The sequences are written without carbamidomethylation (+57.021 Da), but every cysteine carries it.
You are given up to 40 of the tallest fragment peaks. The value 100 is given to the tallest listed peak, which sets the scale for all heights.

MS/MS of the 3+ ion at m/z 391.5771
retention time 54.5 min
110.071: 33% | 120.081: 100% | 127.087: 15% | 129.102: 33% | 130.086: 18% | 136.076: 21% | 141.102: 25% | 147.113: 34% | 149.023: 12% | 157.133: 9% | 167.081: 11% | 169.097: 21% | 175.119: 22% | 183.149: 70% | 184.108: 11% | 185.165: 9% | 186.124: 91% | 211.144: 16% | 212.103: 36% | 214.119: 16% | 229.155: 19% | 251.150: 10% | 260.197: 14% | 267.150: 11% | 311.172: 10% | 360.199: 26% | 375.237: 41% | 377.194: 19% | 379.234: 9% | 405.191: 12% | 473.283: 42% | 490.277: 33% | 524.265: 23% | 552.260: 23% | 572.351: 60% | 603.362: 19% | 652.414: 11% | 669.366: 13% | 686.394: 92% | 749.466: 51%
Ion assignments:
y1	147.113
y2	260.197
y6	652.414
y7	749.466
y7^2	375.237
b2	214.119
b3	311.172
y1-18	129.102
y1-17	130.086
a2	186.124
int PAAH	377.194
int PLPA	379.234
int PAAHI	490.277
int PAAHII	603.362
imm. H	110.071
Sequence: NVPLPAAHIIK
Posterior probability: 99%
Matched intensity: 38%; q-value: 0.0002; Measured neutral mass: 1171.709 Da; Order not fixed by the main ion series: N1-V2, A6-I9

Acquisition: The peptides come from proteins digested with trypsin. Acquisition: HCD on Orbitrap Exploris 480.